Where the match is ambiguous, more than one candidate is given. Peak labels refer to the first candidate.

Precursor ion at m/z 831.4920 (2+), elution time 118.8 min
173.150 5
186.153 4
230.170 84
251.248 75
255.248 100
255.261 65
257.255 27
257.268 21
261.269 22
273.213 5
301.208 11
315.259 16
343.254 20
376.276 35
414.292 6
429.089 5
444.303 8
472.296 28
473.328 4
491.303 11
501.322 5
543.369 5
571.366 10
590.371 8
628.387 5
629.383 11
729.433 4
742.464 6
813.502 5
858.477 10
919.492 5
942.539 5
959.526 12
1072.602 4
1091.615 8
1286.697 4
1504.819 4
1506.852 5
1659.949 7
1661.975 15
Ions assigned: 376.276: y1 +K(tmt); 491.303: y2 +D; 590.371: y3 +V; 1091.615: y8; 343.254: b1 +(tmt)-L; 472.296: b2 +E; 571.366: b3 +V; 628.387: b4 +G; 729.433: b5 +T; 858.477: b6 +E; 959.526: b7 +T; 1072.602: b8 +I; 1286.697: b10 +VD; 315.259: a1; 444.303: a2; 543.369: a3; 1661.975: precursor; 230.170: whole tag
ID: (tmt)-LEVGTETIVDK(tmt)
How sure: 0.99
Calculated mass: 1660.9653 Da
Error: +2.5 ppm
Explained intensity: 42%
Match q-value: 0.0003
Source protein: Hydroxymethylglutaryl-CoA synthase (A0A3Q2EHD3)
Organism: Cyprinodon variegatus
Order not shown by the fragments: none

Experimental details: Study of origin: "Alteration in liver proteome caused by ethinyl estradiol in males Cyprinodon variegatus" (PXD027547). In terms of species, the sample is from Cyprinodon variegatus. Sample details: run type: fraction series; material: liver; sex: male; TMT mix: 5 ethinyl estradiol 100 ng/L pools and 5 solvent control (DMSO) pools; time: 7 days exposure. Enzyme used for proteolysis: trypsin. Run on LTQ Orbitrap Elite.